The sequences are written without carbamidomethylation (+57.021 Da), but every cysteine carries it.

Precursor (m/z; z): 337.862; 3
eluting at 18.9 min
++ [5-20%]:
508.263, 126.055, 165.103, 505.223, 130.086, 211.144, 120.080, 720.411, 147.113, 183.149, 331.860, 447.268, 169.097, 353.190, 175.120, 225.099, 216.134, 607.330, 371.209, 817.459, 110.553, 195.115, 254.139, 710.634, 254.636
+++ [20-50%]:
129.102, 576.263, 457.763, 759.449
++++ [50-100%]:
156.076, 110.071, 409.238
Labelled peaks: 156.076 y1+ +H, 371.209 y3+ +SK, 508.263 y4+ +H, 254.636 y4++, 607.330 y5+ +V, 720.411 y6+ +L, 817.459 y7+ +P, 409.238 y7++, 457.763 y8++ +P, 195.115 b2+ +PP, 353.190 y3-H2O+, 331.860 precursor-H2O+++, 183.149 internal-PL-CO, 211.144 internal-PL, 216.134 internal-SK, 225.099 internal-HS, 447.268 internal-PLVH, 110.071 H immonium
Proposed peptide: PPPLVHSKH
Confidence in the match: very strong
Other contenders: none close
Modified residues: none
Chemical formula: C47H74N14O11
Calculated mass: 1010.5661 Da
Bond coverage: 7 of 8
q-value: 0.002
From protein: Creatine kinase U-type, mitochondrial (Ckmt1, P30275)
Precursor neutral mass: 1010.564 Da

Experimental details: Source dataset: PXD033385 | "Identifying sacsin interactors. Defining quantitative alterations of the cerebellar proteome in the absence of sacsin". The study covers Homo sapiens and Mus musculus. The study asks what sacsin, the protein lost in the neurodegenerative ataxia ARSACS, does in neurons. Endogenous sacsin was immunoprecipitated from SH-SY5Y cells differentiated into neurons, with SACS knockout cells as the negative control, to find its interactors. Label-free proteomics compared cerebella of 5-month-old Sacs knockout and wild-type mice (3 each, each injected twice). Experimental condition: strain: C57BL/6; material: cerebellum; genotype: wild type; extract: whole tissue lysate (8 M urea); method: Orbitrap Exploris 480. Proteins were proteolysed with trypsin. Fragmentation: HCD.